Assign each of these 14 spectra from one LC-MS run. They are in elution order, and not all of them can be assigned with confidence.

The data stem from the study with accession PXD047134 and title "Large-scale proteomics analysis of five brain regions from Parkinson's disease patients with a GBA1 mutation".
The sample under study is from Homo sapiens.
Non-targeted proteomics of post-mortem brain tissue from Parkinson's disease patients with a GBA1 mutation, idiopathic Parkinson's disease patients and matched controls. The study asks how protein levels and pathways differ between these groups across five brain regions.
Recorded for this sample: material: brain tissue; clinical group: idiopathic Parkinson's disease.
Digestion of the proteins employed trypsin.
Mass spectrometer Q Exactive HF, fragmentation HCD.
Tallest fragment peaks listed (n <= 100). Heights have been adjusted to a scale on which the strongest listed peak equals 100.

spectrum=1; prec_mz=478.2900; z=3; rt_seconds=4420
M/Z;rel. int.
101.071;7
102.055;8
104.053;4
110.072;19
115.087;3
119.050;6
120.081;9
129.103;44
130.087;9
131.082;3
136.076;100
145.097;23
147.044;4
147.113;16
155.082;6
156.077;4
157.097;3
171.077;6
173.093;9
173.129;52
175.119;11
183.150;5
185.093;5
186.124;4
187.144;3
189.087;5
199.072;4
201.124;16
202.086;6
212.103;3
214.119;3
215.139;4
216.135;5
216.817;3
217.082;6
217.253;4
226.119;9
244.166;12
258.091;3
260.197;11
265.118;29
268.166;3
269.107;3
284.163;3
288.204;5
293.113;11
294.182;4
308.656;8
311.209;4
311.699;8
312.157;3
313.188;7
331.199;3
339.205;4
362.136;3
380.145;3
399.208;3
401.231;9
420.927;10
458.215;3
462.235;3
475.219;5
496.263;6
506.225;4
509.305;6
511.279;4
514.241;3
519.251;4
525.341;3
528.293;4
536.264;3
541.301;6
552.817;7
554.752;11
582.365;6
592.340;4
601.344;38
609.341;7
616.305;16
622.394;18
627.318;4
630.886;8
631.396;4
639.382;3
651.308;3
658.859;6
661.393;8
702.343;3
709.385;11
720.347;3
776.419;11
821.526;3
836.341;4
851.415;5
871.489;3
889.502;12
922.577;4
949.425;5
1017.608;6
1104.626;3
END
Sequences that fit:
- TAPGALTAKPPLAPK (99%)
Modified residues: none
Molecular formula: C66H113N17O18
Bonds covered: 8 of 14
Protein match: TBC1 domain family member 10B (TBC1D10B, Q4KMP7)
Protein's organism: Homo sapiens
Explained peaks: 129.103 [y1-H2O]; 130.087 [y1-NH3]; 145.097 [a2]; 147.113 [y1]; 155.082 [b2-H2O]; 173.093 [b2]; 244.166 [y2]; 311.699 [y6++]; 420.927 [y13+++]; 511.279 [b6]; 525.341 [y5]; 582.365 [y12++]; 622.394 [y6]; 630.886 [y13++]; 821.526 [y8]; 922.577 [y9]

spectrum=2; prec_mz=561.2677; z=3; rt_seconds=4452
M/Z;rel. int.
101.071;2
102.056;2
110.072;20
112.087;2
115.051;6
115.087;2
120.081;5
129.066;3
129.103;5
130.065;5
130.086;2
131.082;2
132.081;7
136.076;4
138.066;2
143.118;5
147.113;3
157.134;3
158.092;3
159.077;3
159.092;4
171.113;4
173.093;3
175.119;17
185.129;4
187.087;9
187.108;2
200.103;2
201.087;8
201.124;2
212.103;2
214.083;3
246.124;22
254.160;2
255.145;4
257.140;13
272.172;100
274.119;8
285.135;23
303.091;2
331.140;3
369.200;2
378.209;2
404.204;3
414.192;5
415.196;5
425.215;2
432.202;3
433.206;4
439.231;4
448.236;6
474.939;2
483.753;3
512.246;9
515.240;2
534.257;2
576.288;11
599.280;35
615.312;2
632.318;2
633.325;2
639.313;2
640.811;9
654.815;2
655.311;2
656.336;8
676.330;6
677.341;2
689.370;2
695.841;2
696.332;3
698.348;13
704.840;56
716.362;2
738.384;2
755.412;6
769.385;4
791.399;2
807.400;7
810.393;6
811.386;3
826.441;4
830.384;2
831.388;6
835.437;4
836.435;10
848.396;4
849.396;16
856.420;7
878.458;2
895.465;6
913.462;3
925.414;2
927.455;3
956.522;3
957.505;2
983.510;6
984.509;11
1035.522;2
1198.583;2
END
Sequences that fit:
- SWGAEGQRPGFGYGGR (90%)
Modified residues: none
Molecular formula: C74H104N24O22
Bonds covered: 7 of 15
Protein match: Myelin basic protein (MBP, P02686)
Protein's organism: Homo sapiens
Explained peaks: 101.071 [Q immonium]; 102.056 [E immonium]; 112.087 [R-NH3 immonium]; 120.081 [F immonium]; 136.076 [Y immonium]; 158.092 [y1-NH3]; 159.092 [W immonium]; 175.119 [y1]; 246.124 [a2]; 274.119 [b2]; 331.140 [b3]; 483.753 [y9++]; 576.288 [y11++]; 640.811 [y12++]; 676.330 [y13++]; 695.841 [y14-H2O++]; 696.332 [y14-NH3++]; 704.840 [y14++]; 810.393 [y8]

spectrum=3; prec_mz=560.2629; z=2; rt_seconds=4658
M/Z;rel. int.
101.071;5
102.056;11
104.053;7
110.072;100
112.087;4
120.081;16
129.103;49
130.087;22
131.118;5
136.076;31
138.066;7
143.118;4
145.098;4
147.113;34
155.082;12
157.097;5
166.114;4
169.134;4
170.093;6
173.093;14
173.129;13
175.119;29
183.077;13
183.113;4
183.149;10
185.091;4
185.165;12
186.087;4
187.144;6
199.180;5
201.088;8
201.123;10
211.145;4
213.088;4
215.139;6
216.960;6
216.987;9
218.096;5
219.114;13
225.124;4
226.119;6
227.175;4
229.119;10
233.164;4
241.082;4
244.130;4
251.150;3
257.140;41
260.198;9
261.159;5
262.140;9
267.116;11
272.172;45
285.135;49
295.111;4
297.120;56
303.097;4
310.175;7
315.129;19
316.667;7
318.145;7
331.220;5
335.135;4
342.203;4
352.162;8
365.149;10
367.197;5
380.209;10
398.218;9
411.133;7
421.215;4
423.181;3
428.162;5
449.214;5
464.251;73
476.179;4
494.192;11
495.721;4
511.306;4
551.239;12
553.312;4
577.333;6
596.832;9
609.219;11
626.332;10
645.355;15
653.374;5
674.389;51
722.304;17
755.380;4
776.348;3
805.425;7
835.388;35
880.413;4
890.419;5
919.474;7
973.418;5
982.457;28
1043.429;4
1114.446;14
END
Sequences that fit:
- HFILDECDK (99%)
Modified residues: none
Molecular formula: C49H74N12O16S
Bonds covered: 8 of 8
Protein match: Spliceosome RNA helicase DDX39B (DDX39B, Q13838)
Protein's organism: Homo sapiens
Explained peaks: 102.056 [E immonium]; 110.072 [H immonium]; 120.081 [F immonium]; 129.103 [y1-H2O]; 130.087 [y1-NH3]; 147.113 [y1]; 244.130 [y2-H2O]; 257.140 [a2]; 262.140 [y2]; 285.135 [b2]; 342.203 [internal-ILD]; 365.149 [y3]; 380.209 [b3-H2O]; 398.218 [b3]; 476.179 [y4-H2O]; 494.192 [y4]; 511.306 [b4]; 609.219 [y5]; 626.332 [b5]; 722.304 [y6]; 755.380 [b6]; 835.388 [y7]; 973.418 [b8]; 982.457 [y8]

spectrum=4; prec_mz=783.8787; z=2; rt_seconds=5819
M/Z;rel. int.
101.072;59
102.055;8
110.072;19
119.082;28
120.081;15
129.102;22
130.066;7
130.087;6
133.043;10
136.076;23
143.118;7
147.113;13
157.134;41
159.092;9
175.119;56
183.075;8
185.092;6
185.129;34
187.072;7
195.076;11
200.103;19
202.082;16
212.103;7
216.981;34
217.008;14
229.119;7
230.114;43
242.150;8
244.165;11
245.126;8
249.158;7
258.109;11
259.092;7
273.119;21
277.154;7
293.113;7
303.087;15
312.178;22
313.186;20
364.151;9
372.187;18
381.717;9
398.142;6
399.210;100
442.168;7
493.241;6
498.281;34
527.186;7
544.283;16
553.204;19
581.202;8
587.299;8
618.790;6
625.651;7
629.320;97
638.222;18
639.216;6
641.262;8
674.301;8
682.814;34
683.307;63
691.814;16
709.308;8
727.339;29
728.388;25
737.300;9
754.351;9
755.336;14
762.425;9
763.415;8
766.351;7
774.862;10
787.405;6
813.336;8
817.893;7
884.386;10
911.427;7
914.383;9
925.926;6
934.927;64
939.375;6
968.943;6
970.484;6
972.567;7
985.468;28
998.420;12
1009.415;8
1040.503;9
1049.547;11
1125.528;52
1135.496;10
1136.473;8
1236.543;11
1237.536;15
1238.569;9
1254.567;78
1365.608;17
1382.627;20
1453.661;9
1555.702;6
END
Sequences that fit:
- LAQEN(-nh3)GWGVMVSHR (70%)
Explained peaks: 101.072 [Q immonium]; 102.055 [E immonium]; 110.072 [H immonium]; 157.134 [a2]; 159.092 [W immonium]; 175.119 [y1]; 185.129 [b2]; 200.103 [internal-AQ]; 230.114 [internal-QE-CO]; 258.109 [internal-QE]; 312.178 [y2]; 313.186 [b3]; 399.210 [y3]; 498.281 [y4]; 618.790 [y11-H2O++]; 629.320 [y5]; 682.814 [y12-H2O++]; 683.307 [y12-NH3++]; 691.814 [y12++]; 727.339 [y13++]; 728.388 [y6]; 1125.528 [y10]; 1237.536 [y11-NH3]; 1254.567 [y11]; 1365.608 [y12-NH3]; 1382.627 [y12]; 1453.661 [y13]

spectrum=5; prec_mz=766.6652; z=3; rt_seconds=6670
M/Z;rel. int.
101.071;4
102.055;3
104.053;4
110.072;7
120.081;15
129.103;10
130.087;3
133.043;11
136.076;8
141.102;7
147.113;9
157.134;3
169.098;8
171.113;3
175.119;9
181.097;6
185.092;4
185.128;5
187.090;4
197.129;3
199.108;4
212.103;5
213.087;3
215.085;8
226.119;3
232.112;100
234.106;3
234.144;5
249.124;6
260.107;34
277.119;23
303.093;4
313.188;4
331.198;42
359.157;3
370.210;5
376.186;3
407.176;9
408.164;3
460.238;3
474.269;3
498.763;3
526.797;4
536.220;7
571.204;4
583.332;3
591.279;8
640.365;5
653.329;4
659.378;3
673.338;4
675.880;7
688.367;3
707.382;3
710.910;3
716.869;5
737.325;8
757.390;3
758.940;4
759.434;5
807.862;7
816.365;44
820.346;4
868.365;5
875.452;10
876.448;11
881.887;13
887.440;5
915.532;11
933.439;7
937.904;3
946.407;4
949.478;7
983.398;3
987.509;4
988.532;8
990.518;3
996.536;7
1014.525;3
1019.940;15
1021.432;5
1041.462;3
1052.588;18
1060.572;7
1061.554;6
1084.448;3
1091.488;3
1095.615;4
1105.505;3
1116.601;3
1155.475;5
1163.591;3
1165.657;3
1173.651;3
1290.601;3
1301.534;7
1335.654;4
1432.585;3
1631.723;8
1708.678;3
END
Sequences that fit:
- C(cam)VFEMPN(deam)ENDKLNDMEPSK (85%)
- C(cam)VFEMPNEN(deam)DKLNDMEPSK (10%)
Modified residues: carbamidomethylation on C1 and deamidation on N7
Molecular formula: C95H148N24O36S3
Bonds covered: 12 of 18
Protein match: Vesicle-associated membrane protein-associated protein A (VAPA, Q9P0L0)
Protein's organism: Homo sapiens
Explained peaks for the first candidate: 102.055 [E immonium]; 104.053 [M immonium]; 120.081 [F immonium]; 129.103 [y1-H2O]; 130.087 [y1-NH3]; 133.043 [a1]; 147.113 [y1]; 185.092 [internal-PS]; 213.087 [internal-PN(deam)]; 232.112 [a2]; 234.144 [y2]; 249.124 [internal-FE-CO]; 260.107 [b2]; 277.119 [internal-FE]; 313.188 [y3-H2O]; 331.198 [y3]; 376.186 [internal-VFE]; 407.176 [b3]; 460.238 [y4]; 536.220 [b4]; 571.204 [internal-PN(deam)END]; 591.279 [y5]; 807.862 [y14-NH3++]; 816.365 [y14++]; 820.346 [y7]; 881.887 [y15++]; 933.439 [y8]; 937.904 [y16-NH3++]; 946.407 [y16++]; 1019.940 [y17++]; 1290.601 [y11]; 1631.723 [y14]

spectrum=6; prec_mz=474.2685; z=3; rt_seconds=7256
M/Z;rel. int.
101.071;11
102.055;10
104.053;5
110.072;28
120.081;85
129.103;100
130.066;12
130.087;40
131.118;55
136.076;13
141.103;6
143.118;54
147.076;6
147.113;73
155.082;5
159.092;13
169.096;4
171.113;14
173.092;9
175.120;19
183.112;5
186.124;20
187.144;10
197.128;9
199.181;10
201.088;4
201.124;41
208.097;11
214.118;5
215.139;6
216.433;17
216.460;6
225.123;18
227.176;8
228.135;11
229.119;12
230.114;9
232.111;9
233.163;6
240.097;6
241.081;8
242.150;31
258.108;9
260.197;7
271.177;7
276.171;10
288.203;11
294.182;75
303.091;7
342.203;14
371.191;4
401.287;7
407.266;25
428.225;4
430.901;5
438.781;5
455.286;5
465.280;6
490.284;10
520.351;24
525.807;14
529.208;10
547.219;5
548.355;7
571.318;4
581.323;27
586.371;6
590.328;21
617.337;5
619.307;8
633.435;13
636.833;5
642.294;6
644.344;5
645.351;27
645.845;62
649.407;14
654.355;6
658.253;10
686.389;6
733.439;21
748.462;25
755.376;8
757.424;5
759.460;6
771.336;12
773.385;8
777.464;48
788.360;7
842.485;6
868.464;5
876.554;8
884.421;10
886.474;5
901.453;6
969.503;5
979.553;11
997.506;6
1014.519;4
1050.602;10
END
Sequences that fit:
- LQEACKDILLFK (99%)
Modified residues: none
Molecular formula: C65H109N15O18S
Bonds covered: 11 of 11
Explained peaks: 101.071 [Q immonium]; 102.055 [E immonium]; 120.081 [F immonium]; 129.103 [y1-H2O]; 130.087 [y1-NH3]; 147.113 [y1]; 173.092 [internal-EA-CO]; 199.181 [internal-IL-CO]; 201.088 [internal-EA]; 201.124 [internal-DI-CO]; 225.123 [b2-NH3]; 227.176 [internal-IL]; 229.119 [internal-DI]; 230.114 [internal-QE-CO]; 232.111 [internal-CK]; 240.097 [internal-QE-H2O]; 242.150 [b2]; 258.108 [internal-QE]; 276.171 [y2-H2O]; 294.182 [y2]; 342.203 [internal-DIL]; 371.191 [b3]; 407.266 [y3]; 438.781 [y7++]; 455.286 [internal-DILL]; 490.284 [y8++]; 520.351 [y4]; 525.807 [y9++]; 581.323 [y10-H2O++]; 590.328 [y10++]; 633.435 [y5]; 645.351 [y11-H2O++]; 645.845 [y11-NH3++]; 654.355 [y11++]; 748.462 [y6]; 771.336 [b7-NH3]; 788.360 [b7]; 876.554 [y7]; 884.421 [b8-NH3]; 901.453 [b8]; 997.506 [b9-NH3]; 1014.519 [b9]; 1050.602 [y9]

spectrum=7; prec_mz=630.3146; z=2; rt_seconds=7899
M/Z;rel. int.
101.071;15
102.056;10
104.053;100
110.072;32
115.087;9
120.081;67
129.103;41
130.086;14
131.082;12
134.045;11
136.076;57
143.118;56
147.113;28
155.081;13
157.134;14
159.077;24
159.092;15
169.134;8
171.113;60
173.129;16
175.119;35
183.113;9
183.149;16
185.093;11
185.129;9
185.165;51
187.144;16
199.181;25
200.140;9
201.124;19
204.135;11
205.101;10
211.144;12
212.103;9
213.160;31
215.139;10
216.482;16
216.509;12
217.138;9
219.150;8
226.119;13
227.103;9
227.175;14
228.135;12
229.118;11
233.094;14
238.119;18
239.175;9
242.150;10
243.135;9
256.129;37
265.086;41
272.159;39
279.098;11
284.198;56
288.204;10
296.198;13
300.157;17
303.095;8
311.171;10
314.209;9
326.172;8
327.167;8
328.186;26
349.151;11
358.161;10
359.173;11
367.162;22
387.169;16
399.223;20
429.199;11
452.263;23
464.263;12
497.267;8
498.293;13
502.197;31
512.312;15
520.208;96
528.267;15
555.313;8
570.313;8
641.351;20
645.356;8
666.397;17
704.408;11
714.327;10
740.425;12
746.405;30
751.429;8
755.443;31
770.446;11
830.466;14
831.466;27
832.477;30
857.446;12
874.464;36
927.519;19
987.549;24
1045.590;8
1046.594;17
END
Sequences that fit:
- AVLVDLEPGTMD (99%)
Modified residues: none
Molecular formula: C54H90N12O20S
Bonds covered: 6 of 11
Explained peaks: 102.056 [E immonium]; 104.053 [M immonium]; 134.045 [y1]; 143.118 [a2]; 171.113 [b2]; 238.119 [internal-PGT-H2O]; 256.129 [internal-PGT]; 265.086 [y2]; 284.198 [b3]; 328.186 [internal-LVD]; 358.161 [internal-DLE]; 387.169 [internal-PGTM]; 498.293 [b5]; 502.197 [y5-H2O]; 520.208 [y5]; 740.425 [b7]

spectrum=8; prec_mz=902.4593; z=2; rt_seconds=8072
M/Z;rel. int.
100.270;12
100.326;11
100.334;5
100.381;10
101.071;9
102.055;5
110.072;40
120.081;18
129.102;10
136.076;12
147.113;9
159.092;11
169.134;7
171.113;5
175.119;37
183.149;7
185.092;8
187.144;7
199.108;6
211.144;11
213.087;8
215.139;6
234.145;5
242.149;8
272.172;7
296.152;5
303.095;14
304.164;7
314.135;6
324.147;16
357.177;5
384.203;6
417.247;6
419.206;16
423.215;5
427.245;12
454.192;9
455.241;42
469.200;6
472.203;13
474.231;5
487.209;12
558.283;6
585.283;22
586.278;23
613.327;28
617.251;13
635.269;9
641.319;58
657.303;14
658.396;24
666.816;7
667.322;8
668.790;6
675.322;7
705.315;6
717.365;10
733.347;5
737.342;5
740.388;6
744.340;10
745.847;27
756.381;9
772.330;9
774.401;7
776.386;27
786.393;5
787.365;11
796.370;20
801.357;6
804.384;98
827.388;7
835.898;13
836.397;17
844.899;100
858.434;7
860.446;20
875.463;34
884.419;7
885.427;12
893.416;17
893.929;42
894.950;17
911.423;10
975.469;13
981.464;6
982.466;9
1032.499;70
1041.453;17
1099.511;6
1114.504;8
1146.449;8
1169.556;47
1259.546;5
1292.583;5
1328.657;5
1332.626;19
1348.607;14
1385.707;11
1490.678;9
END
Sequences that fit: none found

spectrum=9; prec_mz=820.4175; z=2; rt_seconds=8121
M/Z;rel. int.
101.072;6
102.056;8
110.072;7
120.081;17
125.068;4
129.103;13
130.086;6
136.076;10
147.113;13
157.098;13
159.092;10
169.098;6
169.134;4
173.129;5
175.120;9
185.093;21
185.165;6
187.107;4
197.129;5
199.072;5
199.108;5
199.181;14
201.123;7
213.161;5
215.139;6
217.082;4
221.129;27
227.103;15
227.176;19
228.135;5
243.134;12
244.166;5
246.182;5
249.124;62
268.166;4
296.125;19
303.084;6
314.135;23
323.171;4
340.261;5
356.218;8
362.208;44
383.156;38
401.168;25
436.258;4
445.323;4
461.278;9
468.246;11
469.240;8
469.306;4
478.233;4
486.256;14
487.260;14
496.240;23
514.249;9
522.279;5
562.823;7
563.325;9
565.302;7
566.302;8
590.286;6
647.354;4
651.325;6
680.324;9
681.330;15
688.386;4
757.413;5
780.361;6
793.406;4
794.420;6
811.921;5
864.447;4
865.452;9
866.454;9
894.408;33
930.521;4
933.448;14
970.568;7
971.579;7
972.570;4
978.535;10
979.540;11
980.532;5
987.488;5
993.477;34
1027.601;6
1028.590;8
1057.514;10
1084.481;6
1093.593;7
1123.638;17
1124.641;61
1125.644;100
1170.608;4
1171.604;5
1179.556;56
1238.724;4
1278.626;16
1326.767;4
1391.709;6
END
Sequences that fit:
- TFLVWVNEED(-h2o)HLR (85%)
Modified residues: dehydration on D10
Molecular formula: C76H110N20O21
Bonds covered: 9 of 12
Protein match: Creatine kinase B-type (CKB, P12277)
Protein's organism: Homo sapiens
Explained peaks: 102.056 [E immonium]; 110.072 [H immonium]; 120.081 [F immonium]; 159.092 [W immonium]; 175.120 [y1]; 221.129 [a2]; 249.124 [b2]; 362.208 [b3]; 461.278 [b4]; 522.279 [y4]; 590.286 [y9++]; 647.354 [b5]; 651.325 [y5]; 780.361 [y6]; 894.408 [y7]; 993.477 [y8]; 1179.556 [y9]; 1278.626 [y10]; 1391.709 [y11]

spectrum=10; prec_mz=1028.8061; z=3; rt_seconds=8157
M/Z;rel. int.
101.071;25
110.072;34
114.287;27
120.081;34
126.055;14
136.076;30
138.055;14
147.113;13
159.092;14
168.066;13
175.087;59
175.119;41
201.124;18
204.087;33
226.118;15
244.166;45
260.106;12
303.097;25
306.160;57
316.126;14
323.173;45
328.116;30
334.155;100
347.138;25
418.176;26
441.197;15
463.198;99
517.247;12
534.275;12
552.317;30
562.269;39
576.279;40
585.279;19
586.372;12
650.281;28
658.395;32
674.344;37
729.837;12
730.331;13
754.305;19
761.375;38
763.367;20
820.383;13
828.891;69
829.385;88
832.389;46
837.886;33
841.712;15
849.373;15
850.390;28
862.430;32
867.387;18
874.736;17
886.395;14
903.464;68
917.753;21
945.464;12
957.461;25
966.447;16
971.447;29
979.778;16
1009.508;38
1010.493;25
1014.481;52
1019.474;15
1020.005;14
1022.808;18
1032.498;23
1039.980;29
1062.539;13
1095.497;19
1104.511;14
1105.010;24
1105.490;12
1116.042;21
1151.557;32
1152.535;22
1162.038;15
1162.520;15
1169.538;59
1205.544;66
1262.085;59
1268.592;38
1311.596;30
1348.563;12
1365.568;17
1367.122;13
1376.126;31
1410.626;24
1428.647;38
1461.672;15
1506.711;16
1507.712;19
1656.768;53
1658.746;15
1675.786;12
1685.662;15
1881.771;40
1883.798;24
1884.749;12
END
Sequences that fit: unassigned

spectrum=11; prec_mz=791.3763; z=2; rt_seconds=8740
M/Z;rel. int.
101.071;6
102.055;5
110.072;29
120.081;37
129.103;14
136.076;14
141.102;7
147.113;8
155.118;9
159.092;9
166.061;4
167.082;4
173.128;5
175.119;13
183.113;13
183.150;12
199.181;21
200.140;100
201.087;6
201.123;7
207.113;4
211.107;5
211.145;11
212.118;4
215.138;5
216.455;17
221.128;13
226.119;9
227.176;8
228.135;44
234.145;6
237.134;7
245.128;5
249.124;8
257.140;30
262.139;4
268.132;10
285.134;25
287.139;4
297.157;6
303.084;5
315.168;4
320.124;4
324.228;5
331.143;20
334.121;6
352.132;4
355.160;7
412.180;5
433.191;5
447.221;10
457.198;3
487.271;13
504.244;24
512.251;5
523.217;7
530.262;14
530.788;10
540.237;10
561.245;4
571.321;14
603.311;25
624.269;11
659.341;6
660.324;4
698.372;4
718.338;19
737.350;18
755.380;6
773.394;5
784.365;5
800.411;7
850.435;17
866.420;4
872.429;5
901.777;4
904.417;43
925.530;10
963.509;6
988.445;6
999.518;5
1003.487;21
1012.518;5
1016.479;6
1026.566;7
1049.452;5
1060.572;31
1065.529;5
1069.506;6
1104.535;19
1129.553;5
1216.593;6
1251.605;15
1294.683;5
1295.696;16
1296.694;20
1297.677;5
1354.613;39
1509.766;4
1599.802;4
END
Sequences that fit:
- NICFTVWDVGGQDK (99%)
Modified residues: none
Molecular formula: C70H104N18O22S
Bonds covered: 11 of 13
Protein match: ADP-ribosylation factor 5 (ARF5, P84085)
Protein's organism: Homo sapiens
Explained peaks: 101.071 [Q immonium]; 120.081 [F immonium]; 129.103 [y1-H2O]; 147.113 [y1]; 159.092 [W immonium]; 200.140 [a2]; 211.107 [b2-NH3]; 228.135 [b2]; 262.139 [y2]; 331.143 [b3]; 334.121 [internal-CFT-H2O]; 352.132 [internal-CFT]; 447.221 [y4]; 504.244 [y5]; 561.245 [b5-H2O]; 603.311 [y6]; 660.324 [b6-H2O]; 718.338 [y7]; 904.417 [y8]; 1003.487 [y9]; 1104.535 [y10]; 1251.605 [y11]; 1354.613 [y12]

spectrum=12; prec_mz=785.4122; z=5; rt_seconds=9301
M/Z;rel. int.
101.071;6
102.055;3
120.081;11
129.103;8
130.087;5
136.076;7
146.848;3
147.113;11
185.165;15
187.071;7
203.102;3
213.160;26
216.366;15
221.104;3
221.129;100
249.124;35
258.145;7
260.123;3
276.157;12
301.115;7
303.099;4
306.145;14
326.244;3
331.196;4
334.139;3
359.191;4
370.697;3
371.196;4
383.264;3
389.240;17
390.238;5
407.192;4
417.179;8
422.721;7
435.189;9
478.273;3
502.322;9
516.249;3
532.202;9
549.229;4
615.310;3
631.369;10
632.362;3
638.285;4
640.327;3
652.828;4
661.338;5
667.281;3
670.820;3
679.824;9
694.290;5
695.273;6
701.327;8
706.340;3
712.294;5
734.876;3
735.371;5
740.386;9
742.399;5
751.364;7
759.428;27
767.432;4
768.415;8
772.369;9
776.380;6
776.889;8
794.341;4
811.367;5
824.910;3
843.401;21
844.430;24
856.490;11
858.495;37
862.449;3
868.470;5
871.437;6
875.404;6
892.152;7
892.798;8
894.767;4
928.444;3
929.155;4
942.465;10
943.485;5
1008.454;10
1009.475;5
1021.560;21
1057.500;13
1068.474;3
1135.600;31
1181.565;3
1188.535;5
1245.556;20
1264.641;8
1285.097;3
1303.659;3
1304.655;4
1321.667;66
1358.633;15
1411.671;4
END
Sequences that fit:
- LVAVSKTKPADMVIEAYGHGQRTFGENYVQELLEK selected as M+2 (90%)
Modified residues: none
Molecular formula: C175H278N46O54S
Bonds covered: 14 of 34
Protein match: Pyridoxal phosphate homeostasis protein (PLPBP, O94903)
Protein's organism: Homo sapiens
Explained peaks: 101.071 [Q immonium]; 102.055 [E immonium]; 120.081 [F immonium]; 129.103 [y1-H2O]; 130.087 [y1-NH3]; 136.076 [Y immonium]; 147.113 [y1]; 185.165 [a2]; 213.160 [b2]; 258.145 [y2-H2O]; 276.157 [y2]; 301.115 [internal-GEN]; 306.145 [internal-TFG]; 334.139 [internal-FGE]; 371.196 [internal-QEL]; 383.264 [b4]; 389.240 [y3]; 417.179 [internal-ADMV]; 435.189 [internal-TFGE]; 502.322 [y4]; 631.369 [y5]; 652.828 [y11-NH3++]; 661.338 [y11++]; 734.876 [y12++]; 735.371 [y12++ isotope]; 742.399 [y6-NH3]; 759.428 [y6]; 776.380 [y13-H2O++]; 776.889 [y13-NH3++]; 858.495 [y7]; 1021.560 [y8]; 1135.600 [y9]; 1264.641 [y10]; 1303.659 [y11-H2O]; 1304.655 [y11-NH3]; 1321.667 [y11]

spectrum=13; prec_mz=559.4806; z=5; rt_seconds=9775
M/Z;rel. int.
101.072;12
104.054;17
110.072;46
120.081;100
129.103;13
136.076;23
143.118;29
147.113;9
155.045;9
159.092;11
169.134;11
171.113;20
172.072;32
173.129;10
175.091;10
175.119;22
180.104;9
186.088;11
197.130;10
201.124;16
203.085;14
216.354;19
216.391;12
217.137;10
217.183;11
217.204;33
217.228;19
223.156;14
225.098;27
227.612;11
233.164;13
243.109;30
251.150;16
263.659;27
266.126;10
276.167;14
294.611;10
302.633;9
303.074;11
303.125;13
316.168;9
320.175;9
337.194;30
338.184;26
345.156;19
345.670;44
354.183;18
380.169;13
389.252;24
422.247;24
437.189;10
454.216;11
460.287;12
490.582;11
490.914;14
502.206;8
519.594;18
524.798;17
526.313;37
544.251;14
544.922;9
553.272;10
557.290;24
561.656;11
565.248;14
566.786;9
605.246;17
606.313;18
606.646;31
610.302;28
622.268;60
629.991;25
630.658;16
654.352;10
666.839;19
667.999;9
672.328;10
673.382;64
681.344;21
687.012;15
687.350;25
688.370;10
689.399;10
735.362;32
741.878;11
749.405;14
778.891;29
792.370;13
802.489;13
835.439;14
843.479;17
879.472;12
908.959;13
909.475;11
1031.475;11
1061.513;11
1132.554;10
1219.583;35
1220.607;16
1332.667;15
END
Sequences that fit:
- GAHNGQGLGNAFLSHISACDGIFHLTR (99%)
Modified residues: none
Molecular formula: C121H185N39O36S
Bonds covered: 23 of 26
Protein match: Obg-like ATPase 1 (OLA1, Q9NTK5)
Protein's organism: Homo sapiens
Explained peaks: 101.072 [a2]; 110.072 [H immonium]; 120.081 [F immonium]; 143.118 [internal-GL-CO]; 171.113 [internal-GL]; 172.072 [internal-NG]; 173.129 [internal-LS-CO]; 175.119 [y1]; 186.088 [internal-GQ]; 201.124 [internal-LS]; 223.156 [internal-HI-CO]; 225.098 [internal-SH]; 243.109 [internal-GQG]; 251.150 [internal-HI]; 263.659 [y4++]; 266.126 [b3]; 276.167 [y2]; 302.633 [b7-H2O++]; 303.125 [b7-NH3++]; 320.175 [y8+++]; 337.194 [y5++]; 338.184 [internal-LSH]; 380.169 [b4]; 389.252 [y3]; 422.247 [y7++]; 437.189 [b5]; 490.582 [y13+++]; 490.914 [y13+++ isotope]; 519.594 [y14+++]; 526.313 [y4]; 557.290 [y15+++]; 565.248 [b6]; 566.786 [y10++]; 605.246 [b7-NH3]; 606.313 [y16+++]; 606.646 [y16+++ isotope]; 610.302 [y11++]; 622.268 [b7]; 629.991 [y17+++]; 666.839 [y12++]; 667.999 [y18+++]; 673.382 [y5]; 687.012 [y19+++]; 687.350 [y19+++ isotope]; 735.362 [b8]; 778.891 [y14++]; 792.370 [b9]; 835.439 [y15++]; 843.479 [y7]; 908.959 [y16++]; 1061.513 [y9]; 1132.554 [y10]; 1219.583 [y11]; 1332.667 [y12]

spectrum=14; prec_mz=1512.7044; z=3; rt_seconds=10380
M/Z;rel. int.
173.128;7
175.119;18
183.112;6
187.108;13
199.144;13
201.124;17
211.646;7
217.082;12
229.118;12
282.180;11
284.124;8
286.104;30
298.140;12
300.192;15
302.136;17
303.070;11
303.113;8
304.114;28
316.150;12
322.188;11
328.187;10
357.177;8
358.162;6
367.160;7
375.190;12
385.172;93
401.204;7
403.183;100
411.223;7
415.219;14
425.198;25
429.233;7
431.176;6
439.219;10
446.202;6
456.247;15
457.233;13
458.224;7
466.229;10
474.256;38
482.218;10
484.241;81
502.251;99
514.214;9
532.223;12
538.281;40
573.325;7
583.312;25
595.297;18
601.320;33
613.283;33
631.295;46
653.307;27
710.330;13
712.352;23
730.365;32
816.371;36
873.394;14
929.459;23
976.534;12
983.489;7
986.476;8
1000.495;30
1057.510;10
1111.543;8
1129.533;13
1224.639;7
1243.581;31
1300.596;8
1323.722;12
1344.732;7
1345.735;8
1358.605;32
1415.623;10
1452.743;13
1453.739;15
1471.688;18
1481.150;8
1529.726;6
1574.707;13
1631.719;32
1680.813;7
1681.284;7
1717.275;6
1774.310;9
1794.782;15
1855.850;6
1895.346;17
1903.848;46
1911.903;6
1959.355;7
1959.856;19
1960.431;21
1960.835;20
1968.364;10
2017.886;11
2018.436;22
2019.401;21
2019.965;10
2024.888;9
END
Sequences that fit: no peptide assigned